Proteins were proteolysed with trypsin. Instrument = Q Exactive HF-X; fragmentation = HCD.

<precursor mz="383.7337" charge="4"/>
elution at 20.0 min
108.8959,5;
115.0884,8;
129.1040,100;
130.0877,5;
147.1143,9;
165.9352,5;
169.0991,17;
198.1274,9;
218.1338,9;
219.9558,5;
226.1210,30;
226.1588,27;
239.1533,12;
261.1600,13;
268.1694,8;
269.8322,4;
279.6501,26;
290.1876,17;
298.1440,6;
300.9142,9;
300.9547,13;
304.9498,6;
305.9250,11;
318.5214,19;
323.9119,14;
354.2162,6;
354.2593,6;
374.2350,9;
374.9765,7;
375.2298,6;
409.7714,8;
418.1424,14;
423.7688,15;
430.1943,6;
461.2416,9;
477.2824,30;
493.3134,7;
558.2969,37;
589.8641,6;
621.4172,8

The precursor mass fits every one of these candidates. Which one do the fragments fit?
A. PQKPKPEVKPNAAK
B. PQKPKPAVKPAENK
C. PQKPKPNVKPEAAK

B, which is PQKPKPAVKPAENK.

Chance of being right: 99%
Marked peaks: 129.1040 y1-H2O+, 558.2969 y5+, 226.1210 b2+, 477.2824 y9++, 226.1588 KP internal, 279.6501 y5++, 318.5214 y9+++, 290.1876 b5++, 169.0991 b3-NH3++, 423.7688 b8++, 261.1600 y2+, 147.1143 y1+, 374.2350 b7++, 198.1274 a2+, 461.2416 y4+, 621.4172 PKPAVK internal, 268.1694 PAV internal, 589.8641 y11++, 298.1440 PAE internal, 354.2162 b3+, 130.0877 y1-NH3+